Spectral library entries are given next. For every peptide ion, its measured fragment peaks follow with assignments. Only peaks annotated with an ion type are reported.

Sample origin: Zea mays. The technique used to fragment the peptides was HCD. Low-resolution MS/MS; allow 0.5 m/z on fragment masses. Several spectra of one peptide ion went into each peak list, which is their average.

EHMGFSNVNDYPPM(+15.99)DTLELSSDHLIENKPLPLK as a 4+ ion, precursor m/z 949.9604
136.00 21 Imm-Y
357.30 13 y3
566.43 7 b10^2+
567.51 10 y5
602.42 5 b5
651.60 5 y11^2+
671.34 7 b6-H2O
695.50 5 y6
785.45 7 b7-H2O
786.48 5 b7-H2O isotope
803.24 27 b7
804.42 7 b7 isotope
809.62 5 y7
835.50 100 y22^3+
884.48 6 b8-H2O
902.56 25 b8
903.55 6 b8 isotope
938.67 7 y8
1051.66 11 y9
1052.71 8 y9 isotope
1081.91 9 y19^2+
1113.51 7 b10-H2O
1114.56 8 b10-NH3
1131.56 19 b10
1132.49 11 b10 isotope
1203.96 31 y21^2+
1252.49 48 y22^2+
1276.55 5 b11-H2O
1277.58 6 b11-NH3
1294.57 24 b11
1295.59 15 b11 isotope
1301.88 6 y11
Certainty: 99%

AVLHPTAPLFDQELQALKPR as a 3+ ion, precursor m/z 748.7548
171.14 21 b2
175.16 31 y1
257.19 25 y4^2+
272.25 67 y2
393.35 35 a4
400.33 43 y3
421.33 49 b4
513.45 37 y4
584.50 62 y5
585.43 21 y5 isotope
690.51 59 b7
710.68 27 b13^2+
712.56 76 y6
713.60 25 y6 isotope
778.17 69 y13^2+
813.71 33 y14^2+
825.62 63 y7
826.62 22 y7 isotope
900.66 60 b9
901.67 26 b9 isotope
912.78 100 y16^2+
954.68 43 y8
1047.64 30 b10
1082.74 28 y9
1162.71 26 b11
1197.77 38 y10
Certainty: 99%

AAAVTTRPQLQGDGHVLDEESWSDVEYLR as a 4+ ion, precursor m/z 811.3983
143.12 47 b2
159.04 61 Imm-W
175.13 27 y1
214.20 31 b3
451.29 30 y3
580.37 43 y4
645.71 23 y16^3+
679.47 51 y5
680.48 18 y5 isotope
764.50 18 y12^2+
794.54 62 y6
795.57 22 y6 isotope
807.20 24 p-H2O^4+
849.60 20 b17-H2O^2+ or b24-H2O^3+
881.53 100 y7
882.64 34 y7 isotope
916.22 25 b18^2+
977.66 46 y25^3+
1010.88 31 y26^3+
1034.59 25 y27^3+
1067.66 28 y8
1079.73 41 b21-H2O^2+
1088.54 25 b21^2+
1154.71 28 y9
1283.69 19 y10
1640.95 20 y13
Certainty: 99%

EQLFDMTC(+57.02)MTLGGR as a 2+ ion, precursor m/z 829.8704
175.17 24 y1
240.09 71 b2-H2O
258.13 60 b2
289.17 29 y3
353.19 50 b3-H2O
371.25 22 b3
402.33 19 y4
503.39 27 y5
615.34 17 b5-H2O
616.36 22 b5-NH3 or y6-H2O
634.42 24 y6
794.51 50 y7
795.53 17 y7 isotope
895.53 64 y8
896.56 25 y8 isotope
1026.53 70 y9
1027.56 25 y9 isotope
1141.54 100 y10
1142.54 41 y10 isotope
1288.61 80 y11
1289.54 42 y11 isotope
1401.74 40 y12
1402.73 22 y12 isotope
Certainty: 99%

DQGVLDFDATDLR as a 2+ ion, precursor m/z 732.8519
157.09 6 y1-H2O
175.16 20 y1
226.12 8 b2-H2O
227.10 14 b2-NH3
244.16 60 b2
270.19 5 y2-H2O
283.21 9 b3-H2O
284.14 12 b3-NH3
288.26 56 y2
301.21 74 b3
372.27 24 a4
383.30 5 b4-NH3
385.33 6 y3-H2O
400.20 11 b4
403.31 5 y3
575.40 36 y5
576.34 6 y5 isotope
628.32 5 b6
690.45 20 y6
691.52 6 y6 isotope
837.49 51 y7
838.50 16 y7 isotope
935.54 4 y8-NH3
952.56 57 y8
953.53 18 y8 isotope
1034.60 4 a10
1065.57 100 y9
1066.58 39 y9 isotope
1164.71 6 y10
1221.70 32 y11
1222.71 15 y11 isotope
Certainty: 99%